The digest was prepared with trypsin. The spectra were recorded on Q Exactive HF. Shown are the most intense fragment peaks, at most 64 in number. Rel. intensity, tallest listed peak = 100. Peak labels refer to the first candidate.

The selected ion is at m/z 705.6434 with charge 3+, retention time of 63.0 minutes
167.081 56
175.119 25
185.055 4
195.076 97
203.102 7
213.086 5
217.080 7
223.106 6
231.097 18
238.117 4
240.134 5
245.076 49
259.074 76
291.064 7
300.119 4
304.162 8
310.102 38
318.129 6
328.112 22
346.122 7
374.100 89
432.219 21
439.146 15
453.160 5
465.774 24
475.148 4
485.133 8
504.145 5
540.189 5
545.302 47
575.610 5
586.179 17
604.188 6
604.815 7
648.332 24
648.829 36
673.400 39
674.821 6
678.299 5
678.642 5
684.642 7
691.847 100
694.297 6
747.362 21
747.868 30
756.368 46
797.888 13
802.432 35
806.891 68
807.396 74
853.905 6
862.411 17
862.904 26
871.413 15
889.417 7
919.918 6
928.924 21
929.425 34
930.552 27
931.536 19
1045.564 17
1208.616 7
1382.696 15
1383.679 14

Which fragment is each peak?
y1 at 175.119; b2-CH4SO at 195.076; b2 at 259.074; y2 at 304.162; internal ETD-H2O at 328.112; internal ETD at 346.122; y3 at 432.219; b4-CH4SO at 453.160; y7++ at 465.774; y4 at 545.302; y9++ at 604.815; y10++ at 648.332; y10++ M+1 at 648.829; y5 at 673.400; y11++ at 691.847; y6 at 802.432; y15-H2O++ at 919.918; y15++ at 928.924; y15++ M+1 at 929.425; y8 at 1045.564; y9 at 1208.616; y11 at 1382.696

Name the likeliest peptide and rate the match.
1. (pyro)-QM(ox)EETDSSYDKEKLQER | 0.99

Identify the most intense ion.
m/z 691.847 = y11++; the last 11 residues (SSYDKEKLQER), charge 2+.

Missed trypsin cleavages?
The enzyme failed to cut after K11 and K13, giving a count of 2.